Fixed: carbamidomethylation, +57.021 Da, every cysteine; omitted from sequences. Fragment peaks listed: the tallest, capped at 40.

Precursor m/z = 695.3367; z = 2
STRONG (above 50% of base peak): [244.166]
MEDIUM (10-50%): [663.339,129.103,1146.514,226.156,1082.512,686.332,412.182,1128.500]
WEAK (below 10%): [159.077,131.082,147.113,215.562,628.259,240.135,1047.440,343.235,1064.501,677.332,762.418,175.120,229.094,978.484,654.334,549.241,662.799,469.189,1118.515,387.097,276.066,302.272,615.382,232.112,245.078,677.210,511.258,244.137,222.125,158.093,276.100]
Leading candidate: (pyro)-QKGDTDM(ox)GSKVPK
Certainty: secure
Competing matches: none
Calculated monoisotopic mass: 1388.6606 Da
Mass error: -1.2 ppm
Bond coverage: 7 of 12
Protein: Manganese stabilising protein (PsbO, D8LG03)
Location: 300-312
Taxon: Ectocarpus siliculosus
Order not fixed by the main ion series: Q1-K2, G3-D4, T5-D6, G8-K10
Peaks accounted for: y1-H2O at 129.103; y1 at 147.113; b2-H2O at 222.125; y2-H2O at 226.156; b2 at 240.135; y2 at 244.166; y3 at 343.235; b4 at 412.182; y6 at 615.382; b6 at 628.259; parent-CH4SO^2 at 663.339; parent-H2O^2 at 686.332; y7 at 762.418; b10 at 1047.440; b11-CH4SO at 1082.512; a11 at 1118.515; b11-H2O at 1128.500; b11 at 1146.514

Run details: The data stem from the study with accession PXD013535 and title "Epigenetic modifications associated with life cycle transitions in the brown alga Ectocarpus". The material is from Ectocarpus siliculosus. Sample details: strain: Ec32; material: histones from isolated nuclei; extract: acid-extracted histones, SDS-PAGE gel band, protease digest. Proteolysis was carried out with trypsin. Fragmentation by HCD; spectra measured on Q Exactive HF-X.